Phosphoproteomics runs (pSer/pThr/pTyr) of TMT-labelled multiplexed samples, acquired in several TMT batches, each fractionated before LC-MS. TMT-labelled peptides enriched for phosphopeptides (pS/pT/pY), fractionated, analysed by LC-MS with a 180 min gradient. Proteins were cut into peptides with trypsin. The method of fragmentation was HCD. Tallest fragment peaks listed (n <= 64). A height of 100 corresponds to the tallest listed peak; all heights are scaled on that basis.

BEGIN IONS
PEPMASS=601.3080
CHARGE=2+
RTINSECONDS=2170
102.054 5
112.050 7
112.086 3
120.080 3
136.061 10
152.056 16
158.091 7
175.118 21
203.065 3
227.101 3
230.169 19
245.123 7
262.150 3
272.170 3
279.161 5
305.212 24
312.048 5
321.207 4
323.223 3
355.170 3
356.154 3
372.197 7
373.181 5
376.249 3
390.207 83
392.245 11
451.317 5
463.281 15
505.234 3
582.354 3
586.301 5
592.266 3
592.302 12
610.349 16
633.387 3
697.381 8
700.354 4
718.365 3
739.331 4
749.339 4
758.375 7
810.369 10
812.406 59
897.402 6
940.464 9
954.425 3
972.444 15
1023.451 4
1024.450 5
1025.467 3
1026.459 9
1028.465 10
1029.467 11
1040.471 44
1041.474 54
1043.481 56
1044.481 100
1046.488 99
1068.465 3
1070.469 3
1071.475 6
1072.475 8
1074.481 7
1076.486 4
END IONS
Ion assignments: 175.118 is y1, 262.150 is y2, 390.207 is y3, 505.234 is y4, 592.266 is y5, 739.331 is y6, 810.369 is y7, 392.245 is b1, 463.281 is b2, 610.349 is b3, 697.381 is b4, 812.406 is b5, 940.464 is b6, 158.091 is y1-NH3, 245.123 is y2-NH3, 372.197 is y3-H2O, 373.181 is y3-NH3, 582.354 is a3, 592.302 is precursor-H2O(2+), 112.086 is imm R-NH3, 120.080 is imm F, 305.212 is cleaved tag
Top candidate: [TMTpro]-SAFSDQSR [almost certain, 99%]
Mods: a TMTpro tag on the N-terminus | Chemical formula: C44[13C]7H81N13[15N]2O18 | Calculated monoisotopic mass: 1200.6060 Da | Error: -3.7 ppm | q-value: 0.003 | Cleavage: one end was not made by the enzyme